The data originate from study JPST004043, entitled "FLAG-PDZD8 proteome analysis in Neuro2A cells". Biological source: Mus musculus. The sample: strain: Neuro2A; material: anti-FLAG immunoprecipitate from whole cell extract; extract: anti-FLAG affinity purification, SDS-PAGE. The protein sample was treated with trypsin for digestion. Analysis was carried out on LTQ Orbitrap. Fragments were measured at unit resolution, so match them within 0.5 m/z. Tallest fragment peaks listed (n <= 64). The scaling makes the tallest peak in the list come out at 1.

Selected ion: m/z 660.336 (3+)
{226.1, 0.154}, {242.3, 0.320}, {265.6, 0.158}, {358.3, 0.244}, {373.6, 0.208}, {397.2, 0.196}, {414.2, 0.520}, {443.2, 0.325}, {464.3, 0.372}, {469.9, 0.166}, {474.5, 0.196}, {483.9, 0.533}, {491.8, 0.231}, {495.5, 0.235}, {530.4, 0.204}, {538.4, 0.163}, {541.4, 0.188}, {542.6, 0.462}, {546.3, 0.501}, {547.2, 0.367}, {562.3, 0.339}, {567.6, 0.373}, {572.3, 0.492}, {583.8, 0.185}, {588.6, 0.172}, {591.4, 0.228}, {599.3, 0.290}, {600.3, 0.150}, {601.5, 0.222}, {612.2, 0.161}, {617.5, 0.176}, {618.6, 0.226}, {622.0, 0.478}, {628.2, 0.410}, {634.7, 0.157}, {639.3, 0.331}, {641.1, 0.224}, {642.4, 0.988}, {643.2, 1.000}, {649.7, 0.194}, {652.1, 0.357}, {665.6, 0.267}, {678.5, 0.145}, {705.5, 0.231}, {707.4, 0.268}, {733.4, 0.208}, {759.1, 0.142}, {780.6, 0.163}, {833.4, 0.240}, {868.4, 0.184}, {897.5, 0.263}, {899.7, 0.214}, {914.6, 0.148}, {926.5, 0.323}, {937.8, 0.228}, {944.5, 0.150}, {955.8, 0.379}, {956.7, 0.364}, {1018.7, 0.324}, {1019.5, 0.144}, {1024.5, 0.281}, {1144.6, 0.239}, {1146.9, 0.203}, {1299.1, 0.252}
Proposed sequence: KIVETINSDSDSEFGIPK
Est. probability: 90%
PTMs: none
Calculated mass: 1977.9895 Da
Intensity explained: 12%
Bonds covered: 4 of 17
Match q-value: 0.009
Organism: Mus musculus
Order not shown by the fragments: K1-I2, V3-N7, D9-F14, G15-K18
Labelled peaks: y2-H2O = 226.1; b2 = 242.3; y4-NH3 = 397.2; y4 = 414.2; b8++ = 443.2; b9-H2O++ = 491.8; y11++ = 591.4; b16++ or b8-NH3 = 868.4